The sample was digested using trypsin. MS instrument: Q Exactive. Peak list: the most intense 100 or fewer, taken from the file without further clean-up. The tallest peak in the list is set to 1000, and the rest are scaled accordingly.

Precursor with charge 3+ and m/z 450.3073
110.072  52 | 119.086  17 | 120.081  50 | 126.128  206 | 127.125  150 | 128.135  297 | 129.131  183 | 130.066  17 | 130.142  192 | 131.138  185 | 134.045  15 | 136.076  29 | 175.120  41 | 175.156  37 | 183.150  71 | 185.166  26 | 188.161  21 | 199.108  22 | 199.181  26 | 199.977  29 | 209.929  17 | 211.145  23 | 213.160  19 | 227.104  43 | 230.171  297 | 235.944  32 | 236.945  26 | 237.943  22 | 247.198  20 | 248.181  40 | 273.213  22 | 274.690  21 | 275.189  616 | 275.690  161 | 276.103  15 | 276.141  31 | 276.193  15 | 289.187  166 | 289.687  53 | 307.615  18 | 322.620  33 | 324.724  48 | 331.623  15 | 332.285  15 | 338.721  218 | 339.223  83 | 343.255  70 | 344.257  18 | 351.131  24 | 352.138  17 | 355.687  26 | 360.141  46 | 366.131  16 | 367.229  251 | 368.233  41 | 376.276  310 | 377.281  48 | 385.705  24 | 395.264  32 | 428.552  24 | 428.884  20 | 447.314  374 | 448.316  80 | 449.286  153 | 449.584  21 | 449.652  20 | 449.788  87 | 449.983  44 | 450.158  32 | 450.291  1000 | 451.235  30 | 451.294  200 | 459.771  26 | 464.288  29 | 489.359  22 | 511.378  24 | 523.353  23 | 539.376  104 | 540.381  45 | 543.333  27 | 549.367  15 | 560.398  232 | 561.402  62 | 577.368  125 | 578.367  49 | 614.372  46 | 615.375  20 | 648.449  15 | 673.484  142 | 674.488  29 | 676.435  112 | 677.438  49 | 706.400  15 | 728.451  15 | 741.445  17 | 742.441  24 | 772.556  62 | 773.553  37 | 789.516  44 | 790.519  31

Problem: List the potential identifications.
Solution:
1. [TMT6plex]-HPIVLLAK[TMT6plex] | 99%

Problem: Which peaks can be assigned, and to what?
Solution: 110.072 [imm. H]; 126.128 [reporter ion]; 127.125 [reporter ion]; 128.135 [reporter ion]; 129.131 [reporter ion]; 130.142 [reporter ion]; 131.138 [reporter ion]; 183.150 [int(PI-CO)]; 185.166 [int(IV-CO)]; 211.145 [int(PI)]; 213.160 [int(IV)]; 230.171 [cleaved tag]; 289.187 [b3++]; 289.687 [b3++ iso1]; 338.721 [b4++]; 339.223 [b4++ iso1]; 367.229 [b1]; 368.233 [b1 iso1]; 376.276 [y1]; 377.281 [y1 iso1]; 395.264 [b5++]; 447.314 [y2]; 448.316 [y2 iso1]; 464.288 [b2]; 549.367 [a3]; 560.398 [y3]; 561.402 [y3 iso1]; 577.368 [b3]; 578.367 [b3 iso1]; 673.484 [y4]; 674.488 [y4 iso1]; 676.435 [b4]; 677.438 [b4 iso1]; 772.556 [y5]; 773.553 [y5 iso1]; 789.516 [b5]; 790.519 [b5 iso1]

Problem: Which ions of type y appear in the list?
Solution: y1, y2, y3, y4 and y5.